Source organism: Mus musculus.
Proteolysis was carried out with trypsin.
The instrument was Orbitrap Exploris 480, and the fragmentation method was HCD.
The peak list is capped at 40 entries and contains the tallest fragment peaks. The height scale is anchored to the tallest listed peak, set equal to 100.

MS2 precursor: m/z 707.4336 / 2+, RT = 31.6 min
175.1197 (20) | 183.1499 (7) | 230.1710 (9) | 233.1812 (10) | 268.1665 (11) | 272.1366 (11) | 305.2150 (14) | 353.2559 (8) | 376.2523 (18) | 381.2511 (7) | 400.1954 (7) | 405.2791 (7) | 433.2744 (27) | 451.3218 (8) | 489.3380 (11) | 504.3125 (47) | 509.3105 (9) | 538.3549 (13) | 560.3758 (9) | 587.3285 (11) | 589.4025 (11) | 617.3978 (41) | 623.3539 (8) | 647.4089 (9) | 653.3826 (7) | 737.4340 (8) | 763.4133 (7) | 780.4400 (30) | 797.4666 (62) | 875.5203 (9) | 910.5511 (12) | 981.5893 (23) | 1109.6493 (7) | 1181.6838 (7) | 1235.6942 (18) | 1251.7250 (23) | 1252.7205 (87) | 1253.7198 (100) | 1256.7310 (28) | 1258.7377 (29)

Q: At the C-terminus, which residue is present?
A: That is arginine (R).

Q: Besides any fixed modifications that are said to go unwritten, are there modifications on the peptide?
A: Yes; a TMTpro tag on the N-terminus.

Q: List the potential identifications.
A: [+304.2071]-QAIPIGLQNR - confident

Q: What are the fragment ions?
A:
175.1197 → y1
268.1665 → internal PIG
272.1366 → y2-NH3
305.2150 → cleaved tag
381.2511 → internal IPIG
400.1954 → y3-NH3
405.2791 → a1
433.2744 → b1
504.3125 → b2
509.3105 → internal PIGLQ
587.3285 → y5
589.4025 → a3
617.3978 → b3
623.3539 → internal PIGLQN
780.4400 → y7-NH3
797.4666 → y7
910.5511 → y8
981.5893 → y9
Looks chimeric with: [+304.2071]-ALASIDSK[+304.2071], 2+, precursor 706.94. Ions: y1 451.3218, b2 489.3380, y2 538.3549, b3 560.3758, b4 647.4089, y3 653.3826, b6 875.5203